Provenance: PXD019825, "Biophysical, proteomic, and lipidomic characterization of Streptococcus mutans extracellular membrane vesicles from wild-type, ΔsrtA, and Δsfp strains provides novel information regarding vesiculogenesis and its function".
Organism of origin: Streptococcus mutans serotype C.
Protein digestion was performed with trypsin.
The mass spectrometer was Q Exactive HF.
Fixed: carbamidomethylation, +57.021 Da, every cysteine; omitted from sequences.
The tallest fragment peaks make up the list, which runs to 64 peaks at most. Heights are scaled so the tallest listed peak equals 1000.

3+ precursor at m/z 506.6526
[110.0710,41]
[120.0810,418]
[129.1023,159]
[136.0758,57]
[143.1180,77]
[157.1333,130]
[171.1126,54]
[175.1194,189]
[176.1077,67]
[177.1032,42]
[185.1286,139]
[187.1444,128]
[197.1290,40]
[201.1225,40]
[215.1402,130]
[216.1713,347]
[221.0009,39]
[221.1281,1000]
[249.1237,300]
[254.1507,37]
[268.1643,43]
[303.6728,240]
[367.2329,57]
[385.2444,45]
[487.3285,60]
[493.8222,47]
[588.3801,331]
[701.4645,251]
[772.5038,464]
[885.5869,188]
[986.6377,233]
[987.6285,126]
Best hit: TFLAVTLAITALKR (prob. 99%)
Modifications: none
Calculated monoisotopic mass: 1516.9341 Da
Precursor mass error: +1.2 ppm
Explained intensity: 77%
Bond coverage: 8 of 13
From protein: PhoH-like protein (IGS65_000655, A0AAX1K2P1)
Protein's organism: Streptococcus mutans
Neutral mass: 1516.936 Da
Peaks accounted for:
[110.0710,41] [unknown]
[120.0810,418] [Imm-F]
[129.1023,159] [unknown]
[136.0758,57] [unknown]
[143.1180,77] [internal-AV-CO]
[157.1333,130] [internal-LA-CO]
[171.1126,54] [internal-AV]
[175.1194,189] [y1]
[176.1077,67] [unknown]
[177.1032,42] [unknown]
[185.1286,139] [internal-LA]
[187.1444,128] [internal-TL-CO]
[197.1290,40] [internal-TL-H2O]
[201.1225,40] [internal-VT]
[215.1402,130] [internal-TL]
[216.1713,347] [unknown]
[221.0009,39] [unknown]
[221.1281,1000] [a2]
[249.1237,300] [b2]
[254.1507,37] [unknown]
[268.1643,43] [unknown]
[303.6728,240] [unknown]
[367.2329,57] [unknown]
[385.2444,45] [internal-LAVT]
[487.3285,60] [y4]
[493.8222,47] [y9++]
[588.3801,331] [y5]
[701.4645,251] [y6]
[772.5038,464] [y7]
[885.5869,188] [y8]
[986.6377,233] [y9]
[987.6285,126] [unknown]